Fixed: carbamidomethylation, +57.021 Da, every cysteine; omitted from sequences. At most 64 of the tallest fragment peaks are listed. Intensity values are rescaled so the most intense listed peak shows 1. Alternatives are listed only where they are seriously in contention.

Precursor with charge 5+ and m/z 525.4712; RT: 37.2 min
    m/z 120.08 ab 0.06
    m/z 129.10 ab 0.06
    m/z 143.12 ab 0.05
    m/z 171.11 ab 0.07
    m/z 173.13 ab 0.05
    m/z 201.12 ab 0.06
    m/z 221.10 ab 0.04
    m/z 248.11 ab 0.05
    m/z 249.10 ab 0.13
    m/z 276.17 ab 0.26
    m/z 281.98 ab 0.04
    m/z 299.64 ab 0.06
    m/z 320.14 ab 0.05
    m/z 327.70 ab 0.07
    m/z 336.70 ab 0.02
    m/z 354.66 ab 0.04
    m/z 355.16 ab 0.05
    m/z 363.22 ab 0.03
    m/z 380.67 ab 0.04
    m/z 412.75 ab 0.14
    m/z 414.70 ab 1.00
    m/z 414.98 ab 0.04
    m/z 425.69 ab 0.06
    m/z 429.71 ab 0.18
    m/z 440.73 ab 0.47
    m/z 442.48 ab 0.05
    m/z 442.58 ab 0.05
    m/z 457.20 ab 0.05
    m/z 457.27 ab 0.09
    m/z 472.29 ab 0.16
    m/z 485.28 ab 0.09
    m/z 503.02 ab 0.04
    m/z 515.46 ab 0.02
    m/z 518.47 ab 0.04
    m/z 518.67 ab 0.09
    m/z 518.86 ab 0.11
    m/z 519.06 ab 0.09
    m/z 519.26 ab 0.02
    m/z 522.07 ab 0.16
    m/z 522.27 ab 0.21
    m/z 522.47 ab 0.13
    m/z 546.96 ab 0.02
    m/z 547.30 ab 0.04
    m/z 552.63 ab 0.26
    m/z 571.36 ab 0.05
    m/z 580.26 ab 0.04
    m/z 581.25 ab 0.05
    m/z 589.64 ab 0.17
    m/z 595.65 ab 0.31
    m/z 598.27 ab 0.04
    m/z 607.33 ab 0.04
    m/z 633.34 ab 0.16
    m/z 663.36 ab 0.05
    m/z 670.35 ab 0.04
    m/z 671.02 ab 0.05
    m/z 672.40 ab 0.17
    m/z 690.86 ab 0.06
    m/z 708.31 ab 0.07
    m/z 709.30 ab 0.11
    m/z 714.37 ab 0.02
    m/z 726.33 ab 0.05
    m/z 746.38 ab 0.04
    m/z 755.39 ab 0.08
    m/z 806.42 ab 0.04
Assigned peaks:
120.08: imm(F)
248.11: b2-H2O
249.10: b2-NH3
276.17: y2
299.64: b5++
320.14: b3-NH3
354.66: b6-H2O++
355.16: b6-NH3++
442.58: y11+++
457.27: y7++
485.28: y12+++
522.07: parent-NH3^5
522.27: parent-NH3^5 13C
522.47: parent-NH3^5 13C2
547.30: y4
552.63: y14+++
580.26: b5-H2O
581.25: b5-NH3
595.65: y15+++
598.27: b5
633.34: y16+++
663.36: y11++
708.31: b6-H2O
709.30: b6-NH3
726.33: b6
Plausible peptides:
1) QHAFNQLESDKLSPDRPIRDTR [0.90]
Calculated monoisotopic mass: 2622.3263 Da
Precursor error: -2.5 ppm
Backbone bonds with an ion: 9 of 21
From protein: Polypeptide N-acetylgalactosaminyltransferase 16 (GALNT16, Q8N428)
Residues: 88-109

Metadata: In terms of species, the sample is from Homo sapiens. Peptides were generated by digestion with trypsin. Fragment ions were generated by HCD.